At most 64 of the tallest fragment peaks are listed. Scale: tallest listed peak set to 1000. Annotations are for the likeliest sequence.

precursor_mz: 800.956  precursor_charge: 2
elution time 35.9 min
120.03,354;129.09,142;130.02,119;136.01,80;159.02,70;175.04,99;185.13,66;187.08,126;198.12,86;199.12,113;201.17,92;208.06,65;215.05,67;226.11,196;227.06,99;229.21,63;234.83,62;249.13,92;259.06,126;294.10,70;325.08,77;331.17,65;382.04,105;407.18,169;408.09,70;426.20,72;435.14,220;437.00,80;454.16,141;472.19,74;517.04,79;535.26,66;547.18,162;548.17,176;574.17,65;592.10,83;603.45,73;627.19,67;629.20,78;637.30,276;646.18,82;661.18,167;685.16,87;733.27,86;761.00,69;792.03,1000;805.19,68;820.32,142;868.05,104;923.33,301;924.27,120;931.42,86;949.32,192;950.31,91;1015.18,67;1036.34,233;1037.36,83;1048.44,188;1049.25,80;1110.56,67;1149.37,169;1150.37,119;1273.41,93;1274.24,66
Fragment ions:
y1: 175.04
y6: 574.17
y7: 661.18
y7 2+: 331.17
y9: 923.33
y10: 1036.34
y11: 1149.37
b2: 226.11
b2-H2O: 208.06
b4-NH3: 435.14
b5-H2O: 547.18
b5-NH3: 548.17
a2: 198.12
prec-H2O 2+: 792.03
immonium F: 120.03
y9 iso1: 924.27
y10 iso1: 1037.36
y11 iso1: 1150.37
Putative IDs:
#1 QPLILIFDSLAGASR 99%
Modifications: none | Calculated mass: 1599.8984 Da | Share of listed intensity explained: 45% | Taxon: Drosophila melanogaster | Precursor neutral mass: 1599.897 Da | Residues whose order the peaks leave open: Q1-P2, F7-D8, L10-S14

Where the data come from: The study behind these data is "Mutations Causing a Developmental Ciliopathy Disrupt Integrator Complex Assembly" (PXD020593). Species listed for the study: Drosophila melanogaster and Homo sapiens. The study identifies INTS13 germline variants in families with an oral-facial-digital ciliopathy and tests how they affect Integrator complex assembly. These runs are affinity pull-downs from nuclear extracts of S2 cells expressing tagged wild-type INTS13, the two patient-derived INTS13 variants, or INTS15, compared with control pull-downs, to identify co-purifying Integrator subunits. Recorded for this sample: strain: S2. The protease here was trypsin. Tandem mass spectra were obtained on Orbitrap Fusion. Low-resolution MS/MS; allow 0.5 m/z on fragment masses.